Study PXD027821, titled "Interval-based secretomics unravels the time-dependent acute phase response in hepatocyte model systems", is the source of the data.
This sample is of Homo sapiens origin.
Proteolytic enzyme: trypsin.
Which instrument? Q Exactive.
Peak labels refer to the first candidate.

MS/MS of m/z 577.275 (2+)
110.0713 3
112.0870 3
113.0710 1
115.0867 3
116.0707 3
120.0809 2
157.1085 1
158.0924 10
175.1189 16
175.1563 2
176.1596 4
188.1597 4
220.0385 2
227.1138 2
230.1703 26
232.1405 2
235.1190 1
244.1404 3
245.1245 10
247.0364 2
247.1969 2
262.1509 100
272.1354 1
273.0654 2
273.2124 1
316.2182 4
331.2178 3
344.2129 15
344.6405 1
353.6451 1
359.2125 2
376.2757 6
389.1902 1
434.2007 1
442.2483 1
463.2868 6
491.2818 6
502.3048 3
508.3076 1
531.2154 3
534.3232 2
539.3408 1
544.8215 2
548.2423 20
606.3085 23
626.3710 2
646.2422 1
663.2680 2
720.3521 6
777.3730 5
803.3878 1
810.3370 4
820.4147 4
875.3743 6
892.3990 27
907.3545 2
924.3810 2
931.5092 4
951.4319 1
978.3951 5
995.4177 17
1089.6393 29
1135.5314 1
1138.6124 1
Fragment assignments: 175.1189: y_1 +R, 262.1509: y_2 +S, 434.2007: y_4 +GD, 548.2423: y_5 +N, 663.2680: y_6 +D, 810.3370: y_7 +F, 344.2129: b_1 +[TMT6plex]-N, 491.2818: b_2 +F, 606.3085: b_3 +D, 720.3521: b_4 +N, 777.3730: b_5 +G, 892.3990: b_6 +D, 157.1085: y_1-H2O, 158.0924: y_1-NH3, 244.1404: y_2-H2O, 245.1245: y_2-NH3, 531.2154: y_5-NH3, 646.2422: y_6-NH3, 875.3743: b_6-NH3, 316.2182: a_1, 463.2868: a_2, 112.0870: immonium R-NH3, 120.0809: immonium F, 230.1703: cleaved tag
Hits:
1. [TMT6plex]-NFDNGDSR	99%
Chemical formula: C44[13C]4H73N14[15N]O18
Calculated mass: 1152.5363 Da
Cleavages seen: 7 of 7
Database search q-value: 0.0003
Protein: Follistatin-related protein 1 (FSTL1, Q12841)
Organism: Homo sapiens
Order not shown by the fragments: none